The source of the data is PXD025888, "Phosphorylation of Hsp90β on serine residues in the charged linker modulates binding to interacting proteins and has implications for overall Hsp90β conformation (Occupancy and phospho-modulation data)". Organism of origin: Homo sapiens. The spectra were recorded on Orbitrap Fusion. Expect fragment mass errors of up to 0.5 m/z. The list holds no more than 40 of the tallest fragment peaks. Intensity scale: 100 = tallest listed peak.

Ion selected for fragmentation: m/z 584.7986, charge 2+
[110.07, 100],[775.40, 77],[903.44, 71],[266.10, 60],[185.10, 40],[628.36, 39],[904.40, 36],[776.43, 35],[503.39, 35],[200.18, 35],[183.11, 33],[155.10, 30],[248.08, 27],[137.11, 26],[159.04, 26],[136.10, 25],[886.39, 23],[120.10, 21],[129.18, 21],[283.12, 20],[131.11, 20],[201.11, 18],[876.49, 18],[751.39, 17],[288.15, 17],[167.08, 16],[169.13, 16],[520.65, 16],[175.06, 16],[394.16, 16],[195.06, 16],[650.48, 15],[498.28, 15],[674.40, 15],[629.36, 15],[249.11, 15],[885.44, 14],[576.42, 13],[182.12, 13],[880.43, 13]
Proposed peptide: AGHQFGVTWR(+10) (secure)
Modified residues: a heavy SILAC label on R10
Chemical formula: C47[13C]6H75N13[15N]4O13
Calculated mass: 1167.5813 Da
Explained intensity: 58%
Backbone bonds with an ion: 5 of 9
From protein: Small ribosomal subunit protein mS39 (PTCD3, Q96EY7)
Taxon: Homo sapiens
Observed mass: 1167.583 Da
Marked peaks:
[110.07, 100] <immonium H>,[775.40, 77] <y6>,[903.44, 71] <y7>,[266.10, 60] <b3>,[185.10, 40] <y1>,[628.36, 39] <y5>,[904.40, 36] <y7 M+1>,[776.43, 35] <y6 M+1>,[503.39, 35] <unassigned>,[200.18, 35] <unassigned>,[183.11, 33] <unassigned>,[155.10, 30] <unassigned>,[248.08, 27] <b3-H2O>,[137.11, 26] <unassigned>,[159.04, 26] <immonium W>,[136.10, 25] <unassigned>,[886.39, 23] <y7-NH3>,[120.10, 21] <immonium F>,[129.18, 21] <b2>,[283.12, 20] <unassigned>,[131.11, 20] <unassigned>,[201.11, 18] <unassigned>,[876.49, 18] <unassigned>,[751.39, 17] <unassigned>,[288.15, 17] <unassigned>,[167.08, 16] <y1-H2O>,[169.13, 16] <unassigned>,[520.65, 16] <unassigned>,[175.06, 16] <unassigned>,[394.16, 16] <b4>,[195.06, 16] <unassigned>,[650.48, 15] <unassigned>,[498.28, 15] <unassigned>,[674.40, 15] <unassigned>,[629.36, 15] <y5 M+1>,[249.11, 15] <unassigned>,[885.44, 14] <y7-H2O>,[576.42, 13] <unassigned>,[182.12, 13] <unassigned>,[880.43, 13] <unassigned>